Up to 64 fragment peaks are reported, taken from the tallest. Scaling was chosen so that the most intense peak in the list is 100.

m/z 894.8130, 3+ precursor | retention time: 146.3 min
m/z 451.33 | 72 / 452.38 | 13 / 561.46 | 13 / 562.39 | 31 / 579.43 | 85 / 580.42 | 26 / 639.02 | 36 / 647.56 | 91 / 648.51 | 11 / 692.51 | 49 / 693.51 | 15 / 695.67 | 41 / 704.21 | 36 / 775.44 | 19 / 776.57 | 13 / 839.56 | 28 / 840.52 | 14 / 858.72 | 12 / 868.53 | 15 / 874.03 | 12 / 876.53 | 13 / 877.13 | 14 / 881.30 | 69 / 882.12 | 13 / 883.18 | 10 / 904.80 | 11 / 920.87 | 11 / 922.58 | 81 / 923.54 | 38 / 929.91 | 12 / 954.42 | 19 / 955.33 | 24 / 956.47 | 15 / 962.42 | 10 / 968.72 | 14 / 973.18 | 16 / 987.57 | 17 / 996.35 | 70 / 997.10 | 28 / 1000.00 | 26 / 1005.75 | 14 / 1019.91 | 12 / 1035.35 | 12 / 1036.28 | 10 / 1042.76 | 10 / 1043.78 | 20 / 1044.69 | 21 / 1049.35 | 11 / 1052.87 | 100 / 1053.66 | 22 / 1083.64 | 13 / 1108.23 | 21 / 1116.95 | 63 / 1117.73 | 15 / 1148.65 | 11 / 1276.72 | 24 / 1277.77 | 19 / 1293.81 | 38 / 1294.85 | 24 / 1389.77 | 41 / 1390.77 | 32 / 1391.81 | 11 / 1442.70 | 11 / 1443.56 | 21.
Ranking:
1. INDRFEFPEQLPLDEFLQK(+304.21) - 99%
Mods: a TMTpro tag on K19 | Theoretical neutral mass: 2681.4026 Da | Precursor mass error: +5.4 ppm | Backbone bonds with an ion: 11 of 18 | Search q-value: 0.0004 | Taxon: Homo sapiens | Order not shown by the fragments: I1-E6, P8-E9, P12-L13
Annotation:
m/z 451.33 | 72 y1+ / 452.38 | 13 y1+ isotope / 561.46 | 13 y2-H2O+ / 562.39 | 31 y2-NH3+ / 579.43 | 85 y2+ / 580.42 | 26 y2+ isotope / 639.02 | 36 b10++ / 647.56 | 91 y8++ / 648.51 | 11 n/a / 692.51 | 49 y3+ / 693.51 | 15 y3+ isotope / 695.67 | 41 b11++ / 704.21 | 36 y9++ / 775.44 | 19 b6+ / 776.57 | 13 n/a / 839.56 | 28 y4+ / 840.52 | 14 y4+ isotope / 858.72 | 12 n/a / 868.53 | 15 n/a / 874.03 | 12 n/a / 876.53 | 13 n/a / 877.13 | 14 n/a / 881.30 | 69 y12++ / 882.12 | 13 n/a / 883.18 | 10 n/a / 904.80 | 11 n/a / 920.87 | 11 n/a / 922.58 | 81 b15++ or b7+ / 923.54 | 38 n/a / 929.91 | 12 n/a / 954.42 | 19 n/a / 955.33 | 24 n/a / 956.47 | 15 n/a / 962.42 | 10 n/a / 968.72 | 14 y5+ / 973.18 | 16 n/a / 987.57 | 17 n/a / 996.35 | 70 b16++ / 997.10 | 28 n/a / 1000.00 | 26 n/a / 1005.75 | 14 n/a / 1019.91 | 12 n/a / 1035.35 | 12 n/a / 1036.28 | 10 n/a / 1042.76 | 10 n/a / 1043.78 | 20 b17-H2O++ / 1044.69 | 21 n/a / 1049.35 | 11 n/a / 1052.87 | 100 b17++ / 1053.66 | 22 n/a / 1083.64 | 13 y6+ / 1108.23 | 21 n/a / 1116.95 | 63 b18++ / 1117.73 | 15 n/a / 1148.65 | 11 b9+ / 1276.72 | 24 n/a / 1277.77 | 19 n/a / 1293.81 | 38 y8+ / 1294.85 | 24 y8+ isotope / 1389.77 | 41 b11+ / 1390.77 | 32 b11+ isotope / 1391.81 | 11 n/a / 1442.70 | 11 n/a / 1443.56 | 21 n/a.

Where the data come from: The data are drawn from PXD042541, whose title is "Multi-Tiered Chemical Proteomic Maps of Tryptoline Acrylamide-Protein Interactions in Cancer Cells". This sample is of Homo sapiens origin. Recorded for this sample: strain: Ramos; material: cells. The peptides come from proteins digested with trypsin. Fragmentation method: CID. Fragment masses are of low resolution, good to about 0.5 m/z.